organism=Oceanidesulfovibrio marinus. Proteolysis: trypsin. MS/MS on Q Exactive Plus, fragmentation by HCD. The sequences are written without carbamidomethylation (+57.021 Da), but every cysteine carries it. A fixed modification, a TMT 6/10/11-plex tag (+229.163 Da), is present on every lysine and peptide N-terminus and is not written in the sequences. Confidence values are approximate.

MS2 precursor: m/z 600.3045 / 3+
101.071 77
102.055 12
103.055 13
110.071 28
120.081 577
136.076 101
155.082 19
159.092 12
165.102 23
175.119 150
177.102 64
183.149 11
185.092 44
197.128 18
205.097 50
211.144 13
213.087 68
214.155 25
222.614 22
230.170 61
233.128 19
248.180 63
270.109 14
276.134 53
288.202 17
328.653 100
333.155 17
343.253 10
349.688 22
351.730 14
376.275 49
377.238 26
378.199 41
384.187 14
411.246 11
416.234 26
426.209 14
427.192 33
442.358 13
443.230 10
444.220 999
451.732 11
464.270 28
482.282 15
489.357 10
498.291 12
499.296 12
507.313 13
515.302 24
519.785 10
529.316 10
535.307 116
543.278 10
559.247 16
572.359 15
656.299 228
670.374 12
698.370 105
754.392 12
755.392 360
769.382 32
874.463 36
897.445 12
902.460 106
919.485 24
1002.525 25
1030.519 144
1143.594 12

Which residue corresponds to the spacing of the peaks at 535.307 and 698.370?
Gap: 163.063 | Match: tyrosine (Y) | Residue mass: 163.063

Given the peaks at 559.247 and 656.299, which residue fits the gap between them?
The difference is 97.052, which corresponds to proline (P), residue mass 97.053.

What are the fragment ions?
{"175.119": "y1 +R", "444.220": "y4 +PGD", "222.614": "y4++", "559.247": "y5 +D", "656.299": "y6 +P", "328.653": "y6++", "769.382": "y7 +I", "897.445": "y8 +Q", "377.238": "b1 +F", "464.270": "b2 +S", "535.307": "b3 +A", "698.370": "b4 +Y", "755.392": "b5 +G", "902.460": "b6 +F", "1030.519": "b7 +Q", "1143.594": "b8 +I", "426.209": "y4-H2O", "427.192": "y4-NH3", "507.313": "a3", "670.374": "a4", "874.463": "a6", "1002.525": "a7", "155.082": "int PG", "177.102": "int GF-CO", "183.149": "int IP-CO", "185.092": "int PD-CO", "205.097": "int GF", "211.144": "int IP", "213.087": "int PD", "270.109": "int DPG", "276.134": "int FQ", "333.155": "int GFQ", "101.071": "Imm-Q", "120.081": "Imm-F", "136.076": "Imm-Y", "230.170": "tag ion"}

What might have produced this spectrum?
  FSAYGFQIPDPGDR, probability 0.99